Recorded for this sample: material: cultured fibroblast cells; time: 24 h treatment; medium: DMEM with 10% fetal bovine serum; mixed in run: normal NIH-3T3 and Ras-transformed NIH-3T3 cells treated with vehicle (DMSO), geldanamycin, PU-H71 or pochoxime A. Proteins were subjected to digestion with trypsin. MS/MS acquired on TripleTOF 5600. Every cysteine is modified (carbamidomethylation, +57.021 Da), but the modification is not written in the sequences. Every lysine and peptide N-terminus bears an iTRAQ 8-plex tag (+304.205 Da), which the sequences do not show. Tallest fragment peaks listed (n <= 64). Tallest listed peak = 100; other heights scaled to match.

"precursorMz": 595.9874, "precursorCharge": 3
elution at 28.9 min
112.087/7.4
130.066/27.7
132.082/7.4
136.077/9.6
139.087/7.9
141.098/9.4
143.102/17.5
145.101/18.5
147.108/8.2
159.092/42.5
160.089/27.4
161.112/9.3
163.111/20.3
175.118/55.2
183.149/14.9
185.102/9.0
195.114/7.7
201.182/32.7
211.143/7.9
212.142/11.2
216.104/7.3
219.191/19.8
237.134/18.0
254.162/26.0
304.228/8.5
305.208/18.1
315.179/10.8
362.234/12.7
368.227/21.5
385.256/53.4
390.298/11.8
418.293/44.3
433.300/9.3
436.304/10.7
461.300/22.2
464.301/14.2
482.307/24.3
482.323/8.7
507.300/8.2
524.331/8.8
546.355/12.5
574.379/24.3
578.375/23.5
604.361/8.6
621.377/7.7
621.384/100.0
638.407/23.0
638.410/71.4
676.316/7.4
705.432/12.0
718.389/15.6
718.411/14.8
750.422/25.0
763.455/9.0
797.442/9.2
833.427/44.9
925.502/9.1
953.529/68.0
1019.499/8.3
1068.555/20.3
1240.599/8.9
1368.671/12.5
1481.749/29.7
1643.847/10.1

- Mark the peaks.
  - y1+ +R, 175.118
- y3+ +PL, 385.256
- y5+ +PR, 638.410
- y7+ +WE, 953.529
- y8+ +D, 1068.555
- y10+ +GD, 1240.599
- y11+ +Q, 1368.671
- b1+ +I, 418.293
- b2+ +Q, 546.355
- b4+ +GD, 718.411
- b5+ +D, 833.427
- b6+ +W, 1019.499
- y3-NH3+, 368.227
- y4-NH3+, 524.331
- y5-NH3+, 621.384
- y6-NH3+, 750.422
- y11-NH3++, 676.316
- b10-NH3+, 1481.749
- a1+, 390.298
- internal PL-CO, 183.149
- internal PL, 211.143
- internal PR, 254.162
- imm(R-NH3), 112.087
- imm(W), 159.092

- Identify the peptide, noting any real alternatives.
  IQGDDWEPRPLR
Chance of being right: 0.99

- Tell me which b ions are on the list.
  b1, b2, b4, b5 and b6.

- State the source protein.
  BAG family molecular chaperone regulator 3 (Bag3, Q9JLV1), residues 256 to 267.

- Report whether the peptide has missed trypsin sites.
  None present.

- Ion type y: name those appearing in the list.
  y1, y3, y5, y7, y8, y10 and y11.